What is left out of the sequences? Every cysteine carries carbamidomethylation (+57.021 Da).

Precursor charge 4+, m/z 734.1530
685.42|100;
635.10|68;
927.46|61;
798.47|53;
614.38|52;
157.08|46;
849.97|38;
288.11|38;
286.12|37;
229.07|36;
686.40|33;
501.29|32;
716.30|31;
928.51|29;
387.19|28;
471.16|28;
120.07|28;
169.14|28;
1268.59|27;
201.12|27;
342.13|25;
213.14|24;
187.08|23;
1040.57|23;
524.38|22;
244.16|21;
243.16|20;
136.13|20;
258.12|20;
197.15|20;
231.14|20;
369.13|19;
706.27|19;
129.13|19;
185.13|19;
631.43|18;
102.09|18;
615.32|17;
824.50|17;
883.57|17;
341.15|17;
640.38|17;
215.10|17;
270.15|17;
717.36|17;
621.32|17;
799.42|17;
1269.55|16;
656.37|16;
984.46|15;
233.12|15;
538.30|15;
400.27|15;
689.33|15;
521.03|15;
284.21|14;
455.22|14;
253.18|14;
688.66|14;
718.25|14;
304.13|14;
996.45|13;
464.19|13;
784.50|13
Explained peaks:
* 244.16 = y2
* 400.27 = y3
* 501.29 = y4
* 614.38 = y5
* 685.42 = y6
* 798.47 = y7
* 927.46 = y8
* 1040.57 = y9
* 521.03 = y9²⁺
* 1268.59 = y11
* 635.10 = y11²⁺
* 984.46 = y17²⁺
* 656.37 = y17³⁺
* 784.50 = y21³⁺
* 849.97 = y23³⁺
* 883.57 = y24³⁺
* 157.08 = b2
* 286.12 = b3
* 387.19 = b4
* 369.13 = b4-H2O
* 824.50 = b16-H2O²⁺
* 258.12 = a3
* 129.13 = a2 or y1-H2O
* 615.32 = y5+i
* 686.40 = y6+i
* 799.42 = y7+i
* 928.51 = y8+i
* 1269.55 = y11+i
Possible identities:
#1 VGETPVSILAHTLDMTPMIEIAITRPK - 99%
Chemical formula: C130H221N33O39S2; Monoisotopic mass: 2932.5766 Da; Mass error: +2.1 ppm; Explained intensity: 55%; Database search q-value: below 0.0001; Source protein: Uncharacterized protein (SPN3US_0194, G5DET7); Position in protein: 46-72; Precursor neutral mass: 2932.583 Da; Order taken from the database: V1-G2, P5-V6, S7-A10, H11-T16, P17-M18, P26-K27

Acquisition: Species: Salmonella phage SPN3US. Sample details: material: cells; medium: M9CA medium with glucose. The protease used was trypsin. Analysis was carried out on Orbitrap Fusion Lumos. MS2 resolution: low (0.5 m/z tolerance).